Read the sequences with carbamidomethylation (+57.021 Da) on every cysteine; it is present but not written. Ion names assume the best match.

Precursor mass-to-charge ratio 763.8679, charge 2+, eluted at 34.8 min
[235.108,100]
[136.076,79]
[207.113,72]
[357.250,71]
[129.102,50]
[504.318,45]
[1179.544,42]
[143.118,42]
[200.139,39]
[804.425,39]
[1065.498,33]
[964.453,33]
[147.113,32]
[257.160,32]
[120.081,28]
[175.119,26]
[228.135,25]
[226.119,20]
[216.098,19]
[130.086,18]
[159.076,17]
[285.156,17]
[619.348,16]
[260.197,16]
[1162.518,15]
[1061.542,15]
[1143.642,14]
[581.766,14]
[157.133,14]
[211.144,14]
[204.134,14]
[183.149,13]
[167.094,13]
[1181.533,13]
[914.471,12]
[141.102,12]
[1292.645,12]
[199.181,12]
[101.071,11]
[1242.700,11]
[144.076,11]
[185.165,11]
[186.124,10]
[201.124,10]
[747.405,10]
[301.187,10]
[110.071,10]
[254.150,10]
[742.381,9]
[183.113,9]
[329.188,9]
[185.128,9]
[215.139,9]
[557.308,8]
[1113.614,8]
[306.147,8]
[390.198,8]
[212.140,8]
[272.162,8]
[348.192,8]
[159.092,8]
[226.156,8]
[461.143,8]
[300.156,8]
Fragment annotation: {"101.071": "imm(Q)", "120.081": "imm(F)", "129.102": "y1-H2O", "130.086": "y1-NH3", "136.076": "imm(Y)", "147.113": "y1", "157.133": "int(AI-CO)", "183.149": "int(PL-CO)", "185.128": "int(AI)", "200.139": "int(IN-CO)", "207.113": "a2", "211.144": "int(PL)", "216.098": "int(NT)", "228.135": "int(IN)", "235.108": "b2", "260.197": "y2", "348.192": "b3", "357.250": "y3", "461.143": "int(CGQD)", "504.318": "y4", "581.766": "y10-NH3²⁺", "619.348": "y5", "747.405": "y6", "804.425": "y7", "964.453": "y8", "1065.498": "y9", "1162.518": "y10-NH3", "1179.544": "y10"}
Candidate sequences:
1. YAINTCGQDFPLK (prob. 0.99)
Intensity explained: 65%
Bond coverage: 11 of 12
Organism: Equus caballus
Neutral mass: 1525.721 Da

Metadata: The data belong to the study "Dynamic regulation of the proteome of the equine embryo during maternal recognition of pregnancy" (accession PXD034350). Sample origin: Equus caballus. The digesting enzyme was trypsin. Precursors were fragmented using HCD; instrument: Q Exactive HF.